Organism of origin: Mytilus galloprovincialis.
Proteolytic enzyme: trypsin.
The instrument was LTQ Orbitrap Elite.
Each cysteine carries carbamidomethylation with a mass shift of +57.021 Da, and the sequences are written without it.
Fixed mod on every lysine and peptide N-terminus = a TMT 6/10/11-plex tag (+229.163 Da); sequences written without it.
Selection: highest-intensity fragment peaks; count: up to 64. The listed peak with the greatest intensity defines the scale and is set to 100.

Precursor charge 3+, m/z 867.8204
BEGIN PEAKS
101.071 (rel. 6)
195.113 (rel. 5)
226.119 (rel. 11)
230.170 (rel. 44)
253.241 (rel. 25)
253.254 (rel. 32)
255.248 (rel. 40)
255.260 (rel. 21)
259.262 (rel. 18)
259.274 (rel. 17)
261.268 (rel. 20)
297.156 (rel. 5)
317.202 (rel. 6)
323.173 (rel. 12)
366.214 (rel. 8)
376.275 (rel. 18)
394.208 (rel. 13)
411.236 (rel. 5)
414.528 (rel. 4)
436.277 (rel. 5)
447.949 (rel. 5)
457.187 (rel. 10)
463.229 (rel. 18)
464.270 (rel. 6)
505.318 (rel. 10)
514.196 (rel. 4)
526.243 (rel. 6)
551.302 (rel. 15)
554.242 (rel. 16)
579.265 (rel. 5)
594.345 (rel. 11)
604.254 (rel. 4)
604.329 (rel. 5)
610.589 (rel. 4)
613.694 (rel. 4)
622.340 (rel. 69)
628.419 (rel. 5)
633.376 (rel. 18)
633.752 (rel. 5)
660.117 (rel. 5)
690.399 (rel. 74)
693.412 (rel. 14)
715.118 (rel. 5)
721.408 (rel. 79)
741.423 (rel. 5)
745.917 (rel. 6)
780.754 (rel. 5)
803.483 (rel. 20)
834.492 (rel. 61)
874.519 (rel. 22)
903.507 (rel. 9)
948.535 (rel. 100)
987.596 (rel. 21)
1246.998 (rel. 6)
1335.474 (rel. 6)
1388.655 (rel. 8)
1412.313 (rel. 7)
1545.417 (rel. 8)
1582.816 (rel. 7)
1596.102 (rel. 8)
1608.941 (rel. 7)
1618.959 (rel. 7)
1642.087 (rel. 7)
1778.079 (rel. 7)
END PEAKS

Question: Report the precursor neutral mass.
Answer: From (m/z − 1.00728) × 3 we get 2600.439 Da.

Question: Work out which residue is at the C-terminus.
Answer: That is lysine (K).

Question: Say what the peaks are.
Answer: 376.275: y1+, 505.318: y2+, 633.376: y4+, 690.399: y5+, 803.483: y6+, 874.519: y7+, 987.596: y8+, 317.202: b1+, 464.270: b2+, 551.302: b3+, 622.340: b4+, 721.408: b5+, 834.492: b6+, 948.535: b7+, 604.329: b4-H2O+, 436.277: a2+, 594.345: a4+, 693.412: a5+, 195.113: PP internal, 226.119: PQ internal, 297.156: PQA internal, 323.173: PPQ internal, 394.208: PPQA internal, 457.187: PQAC internal, 554.242: PPQAC internal, 101.071: imm. Q, 230.170: whole tag

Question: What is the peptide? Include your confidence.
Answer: SFSAVINPPQACILAIGGAEK
Reliability: 99%
Other possibilities: -

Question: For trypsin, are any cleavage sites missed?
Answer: The peptide contains none.